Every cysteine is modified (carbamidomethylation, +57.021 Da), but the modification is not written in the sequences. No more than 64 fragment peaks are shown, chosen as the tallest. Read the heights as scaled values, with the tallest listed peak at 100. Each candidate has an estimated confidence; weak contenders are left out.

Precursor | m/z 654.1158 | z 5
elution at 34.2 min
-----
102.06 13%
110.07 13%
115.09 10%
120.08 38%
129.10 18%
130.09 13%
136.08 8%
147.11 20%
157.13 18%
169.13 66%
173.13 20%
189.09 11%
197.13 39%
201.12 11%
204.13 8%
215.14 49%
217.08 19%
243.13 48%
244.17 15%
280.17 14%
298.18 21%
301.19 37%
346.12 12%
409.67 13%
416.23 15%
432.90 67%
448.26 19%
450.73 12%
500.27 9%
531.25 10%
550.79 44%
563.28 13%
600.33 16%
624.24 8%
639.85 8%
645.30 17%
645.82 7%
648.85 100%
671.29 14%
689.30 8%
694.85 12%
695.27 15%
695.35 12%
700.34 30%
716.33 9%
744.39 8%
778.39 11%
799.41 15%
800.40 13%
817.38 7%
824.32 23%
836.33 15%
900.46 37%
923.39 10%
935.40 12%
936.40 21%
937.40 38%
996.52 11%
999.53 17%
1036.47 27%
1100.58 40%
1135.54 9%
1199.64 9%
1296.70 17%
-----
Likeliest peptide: LESEETM[Oxidation]VLEAHDAQGDVPVTVTVHDFPGK
Confidence: confident
Modified residues: oxidation on M7
Monoisotopic mass: 3265.5449 Da
Matched intensity: 75%
Protein's organism: Homo sapiens
Order not fixed by the main ion series: L1-E2, S3-T6, L9-D17
Identified fragments:
| m/z | ion |
|---|---|
| 648.85 | y12++ |
| 432.90 | y12+++ |
| 169.13 | int. VP-CO |
| 215.14 | a2 |
| 243.13 | b2 |
| 550.79 | y10++ |
| 1100.58 | y10 |
| 197.13 | int. VP |
| 120.08 | immonium F |
| 900.46 | y8 |
| 301.19 | y3 |
| 700.34 | y6 |
| 936.40 | b17++ |
| 298.18 | int. PVT |
| 173.13 | int. VT-CO |
| 147.11 | y1 |
| 448.26 | y4 |
| 217.08 | int. ES |
| 129.10 | y1-H2O |
| 999.53 | y9 |
| 1296.70 | y12 |
| 600.33 | y11++ |
| 799.41 | y7 |
| 836.33 | b7 |
| 671.29 | b6-H2O |
| 280.17 | int. PVT-H2O |
| 102.06 | immonium E |
| 130.09 | y1-NH3 |
| 563.28 | y5 |
| 110.07 | immonium H |
| 450.73 | y8++ |
| 346.12 | int. ESE |
| 935.40 | b8 |
| 189.09 | int. ES-CO |
| 201.12 | int. VT |
| 1199.64 | y11 |
| 500.27 | y9++ |
| 639.85 | y12-H2O++ |
| 689.30 | b6 |
| 204.13 | y2 |

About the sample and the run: The sample was sourced from Homo sapiens. Conditions of this sample: material: blood plasma. Proteins were subjected to digestion with trypsin. These are HCD spectra.